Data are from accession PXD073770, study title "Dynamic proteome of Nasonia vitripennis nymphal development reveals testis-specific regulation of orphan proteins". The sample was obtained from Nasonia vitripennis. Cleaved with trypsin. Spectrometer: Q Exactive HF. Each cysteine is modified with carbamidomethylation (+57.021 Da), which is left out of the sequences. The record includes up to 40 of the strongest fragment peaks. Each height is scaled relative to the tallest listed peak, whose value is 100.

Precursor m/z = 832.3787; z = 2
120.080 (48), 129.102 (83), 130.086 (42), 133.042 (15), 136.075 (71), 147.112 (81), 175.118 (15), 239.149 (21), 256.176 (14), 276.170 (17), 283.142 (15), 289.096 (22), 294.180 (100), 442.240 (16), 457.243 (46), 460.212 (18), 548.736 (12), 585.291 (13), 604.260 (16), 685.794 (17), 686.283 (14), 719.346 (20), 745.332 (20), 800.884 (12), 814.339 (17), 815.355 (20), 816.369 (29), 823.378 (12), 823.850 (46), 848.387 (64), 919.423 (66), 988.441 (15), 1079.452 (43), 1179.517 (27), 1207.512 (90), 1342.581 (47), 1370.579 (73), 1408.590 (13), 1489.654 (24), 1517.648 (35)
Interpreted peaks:
y1 +K 147.112
y2 +F 294.180
y3 +Y 457.243
y5 +CQ 745.332
y6 +A 816.369
y11 1408.590
b2 +VR 256.176
b4 +GE 442.240
b6 +NY 719.346
b7 +E 848.387
b8 +A 919.423
b8^2 460.212
b9 +C 1079.452
b10 +Q 1207.512
b10^2 604.260
b11 +Y 1370.579
b11^2 685.794
b12 +F 1517.648
y1-18 129.102
y1-17 130.086
y2-18 276.170
b2-17 239.149
a10 1179.517
a11 1342.581
a12 1489.654
p-18^2 823.378
internal CQ 289.096
imm(F) 120.080
imm(C(cam)) 133.042
imm(Y) 136.075
Peptide: VRGENYEACQYFK
Reliability: 0.99
PTMs: only the fixed ones; Calculated mass: 1662.7460 Da; Matched intensity: 87%; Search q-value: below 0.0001; From protein: Cytochrome c oxidase subunit (100115654, A0A7M6URZ4); Protein's organism: Nasonia vitripennis